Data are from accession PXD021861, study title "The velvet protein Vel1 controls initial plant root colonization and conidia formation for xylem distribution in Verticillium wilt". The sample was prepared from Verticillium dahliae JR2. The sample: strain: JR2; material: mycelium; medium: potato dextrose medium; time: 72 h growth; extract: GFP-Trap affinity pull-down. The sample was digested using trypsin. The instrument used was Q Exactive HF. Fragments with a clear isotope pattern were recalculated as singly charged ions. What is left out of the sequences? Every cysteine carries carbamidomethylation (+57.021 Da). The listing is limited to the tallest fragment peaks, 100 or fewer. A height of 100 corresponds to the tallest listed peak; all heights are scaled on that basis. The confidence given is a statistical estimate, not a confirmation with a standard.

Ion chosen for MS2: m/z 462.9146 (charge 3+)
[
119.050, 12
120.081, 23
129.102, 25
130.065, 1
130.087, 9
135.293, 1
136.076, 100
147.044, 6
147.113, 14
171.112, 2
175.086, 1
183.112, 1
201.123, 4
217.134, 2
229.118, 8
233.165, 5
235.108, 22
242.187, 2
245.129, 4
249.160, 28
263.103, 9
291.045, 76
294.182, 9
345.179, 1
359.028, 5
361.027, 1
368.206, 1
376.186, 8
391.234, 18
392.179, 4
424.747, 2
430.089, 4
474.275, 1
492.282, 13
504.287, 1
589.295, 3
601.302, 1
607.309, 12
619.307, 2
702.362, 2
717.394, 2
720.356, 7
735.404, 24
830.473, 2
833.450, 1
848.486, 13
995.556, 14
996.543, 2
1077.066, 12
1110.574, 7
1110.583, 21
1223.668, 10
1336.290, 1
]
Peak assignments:
mz,ion
147.113,y1
294.182,y2
391.234,y3
492.282,y4
607.309,y5
735.404,y6
368.206,y6 2+
848.486,y7
424.747,y7 2+
995.556,y8
1110.583,y9
1223.668,y10
392.179,b3
129.102,y1-H2O
130.087,y1-NH3
474.275,y4-H2O
589.295,y5-H2O
717.394,y6-H2O
830.473,y7-H2O
249.160,a2
201.123,internal-ID-CO
217.134,internal-PF-CO
229.118,internal-ID
235.108,internal-DF-CO
242.187,internal-LK
245.129,internal-PF
263.103,internal-DF
345.179,internal-KDT
376.186,internal-IDF
120.081,imm F
136.076,imm Y
Leading candidate: YIDFLKDTPFK (99%)
Calculated mass: 1385.7231 Da
Precursor mass error: -0.8 ppm
Intensity explained: 73%
Bond coverage: 10 of 10
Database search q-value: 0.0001
Neutral mass: 1385.722 Da